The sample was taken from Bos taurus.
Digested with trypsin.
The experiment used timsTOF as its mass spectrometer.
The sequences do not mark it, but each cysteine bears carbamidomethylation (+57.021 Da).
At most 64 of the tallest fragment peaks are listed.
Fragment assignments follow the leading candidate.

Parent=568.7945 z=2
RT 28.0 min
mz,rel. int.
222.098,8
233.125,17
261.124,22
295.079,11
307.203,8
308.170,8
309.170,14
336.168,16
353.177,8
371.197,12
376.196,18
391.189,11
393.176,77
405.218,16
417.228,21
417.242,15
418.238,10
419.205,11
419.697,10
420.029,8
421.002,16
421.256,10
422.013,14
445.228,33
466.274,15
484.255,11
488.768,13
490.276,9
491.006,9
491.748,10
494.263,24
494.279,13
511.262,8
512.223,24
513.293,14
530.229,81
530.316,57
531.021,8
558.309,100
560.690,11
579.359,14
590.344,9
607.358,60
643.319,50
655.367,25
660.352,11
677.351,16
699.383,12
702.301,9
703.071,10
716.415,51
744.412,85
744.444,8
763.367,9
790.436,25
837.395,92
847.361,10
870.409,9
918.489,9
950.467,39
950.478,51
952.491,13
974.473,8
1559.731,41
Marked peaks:
- 393.176: y4
- 530.229: y5 +H
- 643.319: y6 +L
- 837.395: y8 +GH
- 419.205: y8^2+
- 950.478: y9 +I
- 494.279: b5
- 607.358: b6 +L
- 744.412: b7 +H
- 466.274: a5
- 579.359: a6
- 716.415: a7
- 308.170: int(IGH)
- 421.256: int(IGHL)
- 445.228: int(GHLH)
- 511.262: int(LHPY)
Matches:
  SVIGHLHPYGG | 99%
Mods: none
Calculated monoisotopic mass: 1135.5774 Da
Error: -2.6 ppm
Backbone bonds with an ion: 5 of 10
Observed mass: 1135.574 Da
Stretches of unproven order: S1-V2, G4-H5, P8-G11